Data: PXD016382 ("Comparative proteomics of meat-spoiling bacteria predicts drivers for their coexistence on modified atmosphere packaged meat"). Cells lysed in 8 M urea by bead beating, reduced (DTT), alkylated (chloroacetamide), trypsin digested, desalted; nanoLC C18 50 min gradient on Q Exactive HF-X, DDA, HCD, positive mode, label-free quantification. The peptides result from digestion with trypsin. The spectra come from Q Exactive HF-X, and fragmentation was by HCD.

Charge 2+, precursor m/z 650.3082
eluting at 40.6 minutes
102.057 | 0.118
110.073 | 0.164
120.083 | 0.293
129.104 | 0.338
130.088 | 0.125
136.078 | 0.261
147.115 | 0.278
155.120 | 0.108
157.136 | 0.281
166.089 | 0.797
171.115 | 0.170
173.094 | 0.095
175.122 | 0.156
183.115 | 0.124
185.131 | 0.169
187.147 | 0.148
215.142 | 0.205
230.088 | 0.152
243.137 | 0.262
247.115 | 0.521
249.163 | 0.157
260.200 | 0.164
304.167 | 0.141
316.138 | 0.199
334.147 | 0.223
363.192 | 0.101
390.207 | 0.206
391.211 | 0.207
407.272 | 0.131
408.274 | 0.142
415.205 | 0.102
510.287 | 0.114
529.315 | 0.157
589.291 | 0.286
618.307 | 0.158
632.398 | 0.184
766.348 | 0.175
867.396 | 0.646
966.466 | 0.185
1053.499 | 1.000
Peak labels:
immonium E	102.057
immonium F	120.083
y1	175.122
b2-64	183.115
b2	247.115
y2	304.167
b3-18	316.138
b3	334.147
b4-18	415.205
parent-64^2+	618.307
y6	766.348
b8	867.396
y8	966.466
y9	1053.499
What it could be:
- VM[Oxidation]SVTDFAEER: 0.99
Mods: oxidation on M2 | Theoretical neutral mass: 1298.5813 Da | Matched intensity: 43% | Cleavages seen: 6 of 10 | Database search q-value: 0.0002 | From protein: Ribosome maturation factor RimM (rimM, A0A1D2JXD1) | Organism: Brochothrix thermosphacta